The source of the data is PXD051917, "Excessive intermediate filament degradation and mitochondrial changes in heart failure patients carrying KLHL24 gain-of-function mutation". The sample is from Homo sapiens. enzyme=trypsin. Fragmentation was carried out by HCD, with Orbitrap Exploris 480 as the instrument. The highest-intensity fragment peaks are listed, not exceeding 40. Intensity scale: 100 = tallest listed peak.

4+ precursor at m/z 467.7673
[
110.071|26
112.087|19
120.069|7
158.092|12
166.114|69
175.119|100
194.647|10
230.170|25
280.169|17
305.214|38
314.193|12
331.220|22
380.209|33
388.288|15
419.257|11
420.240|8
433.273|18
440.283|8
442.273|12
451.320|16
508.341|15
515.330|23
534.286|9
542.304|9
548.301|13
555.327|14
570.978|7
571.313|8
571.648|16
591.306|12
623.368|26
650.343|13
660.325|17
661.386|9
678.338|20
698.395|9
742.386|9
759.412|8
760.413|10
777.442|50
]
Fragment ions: 112.09 imm. R-NH3, 158.09 y1-NH3, 166.11 y2++, 175.12 y1, 280.17 y4++, 305.21 whole tag, 314.19 y2-NH3, 331.22 y2, 380.21 y6++, 433.27 b1, 542.30 y4-NH3, 555.33 b4++, 742.39 y6-NH3, 759.41 y6, 760.41 b8-H2O++
Peptide: (+304.21)-QEK(+304.21)DAELDRR
Probability correct: 0.99
Elemental formula: C66[13C]14H136N20[15N]4O26; Cleavages seen: 5 of 9; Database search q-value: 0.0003; Protein: Coiled-coil domain-containing protein 9B (CCDC9B, Q6ZUT6); Position in protein: 60-69; Taxon: Homo sapiens; Observed mass: 1867.040 Da; Order not fixed by the main ion series: E2-D4, A5-E6, L7-D8